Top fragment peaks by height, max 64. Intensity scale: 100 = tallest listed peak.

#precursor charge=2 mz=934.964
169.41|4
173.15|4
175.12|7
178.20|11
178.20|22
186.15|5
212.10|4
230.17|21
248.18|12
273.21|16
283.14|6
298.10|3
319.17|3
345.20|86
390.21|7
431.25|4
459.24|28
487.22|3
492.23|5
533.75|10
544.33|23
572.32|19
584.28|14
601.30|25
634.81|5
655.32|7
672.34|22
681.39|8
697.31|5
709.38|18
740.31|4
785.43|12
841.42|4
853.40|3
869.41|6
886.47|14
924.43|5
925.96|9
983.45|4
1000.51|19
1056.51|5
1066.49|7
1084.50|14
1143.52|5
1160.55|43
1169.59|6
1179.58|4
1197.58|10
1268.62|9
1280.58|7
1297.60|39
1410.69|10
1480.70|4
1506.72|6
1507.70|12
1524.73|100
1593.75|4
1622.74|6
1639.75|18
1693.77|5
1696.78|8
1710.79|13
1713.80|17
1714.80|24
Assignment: (+229.16)-N(+0.98)NIHC(+57.02)NTIAPNAGSR, 99%
Modifications: a TMT 6/10/11-plex tag on the N-terminus, deamidation on N1 and carbamidomethylation on C5
Chemical formula: C73[13C]4H126N25[15N]O26S
Monoisotopic mass: 1867.9162 Da
Matched intensity: 78%
Backbone bonds with an ion: 12 of 14
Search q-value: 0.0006
Taxon: Mus musculus
Order taken from the database: P10-N11, G13-S14
Peak assignments: y1 = 175.12, y3 = 319.17, y4 = 390.21, y6 = 601.30, y7 = 672.34, y8 = 785.43, y9 = 886.47, y10 = 1000.51, y11 = 1160.55, y12 = 1297.60, y13 = 1410.69, y14 = 1524.73, b1 = 345.20, b2 = 459.24, b3 = 572.32, b4 = 709.38, b5 = 869.41, b6 = 983.45, b7 = 1084.50, b8 = 1197.58, b9 = 1268.62, b9(2+) = 634.81, y5-17 = 487.22, y6-17 = 584.28, y7-17 = 655.32, y11-17 = 1143.52, y12-17 = 1280.58, y14-18 = 1506.72, y14-17 = 1507.70, b7-18 = 1066.49, b7-18(2+) = 533.75, b8-18 = 1179.58, a2 = 431.25, a3 = 544.33, a4 = 681.39, a5 = 841.42, a7 = 1056.51, a8 = 1169.59, p-18(2+) = 925.96, int PN = 212.10, int APN = 283.14, int HC(+57.02) = 298.10, intact tag = 230.17

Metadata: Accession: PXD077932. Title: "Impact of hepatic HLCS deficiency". Organism of origin: Mus musculus. The sample: run type: fraction series; material: liver; genotype: Hlcs floxed; time: 24 h fasted; tmt mix: eGFP-injected control and iCre-injected Hlcs liver knockout; fraction: 24. Proteins were proteolysed with trypsin. Recorded with HCD fragmentation (instrument: Orbitrap Fusion Lumos).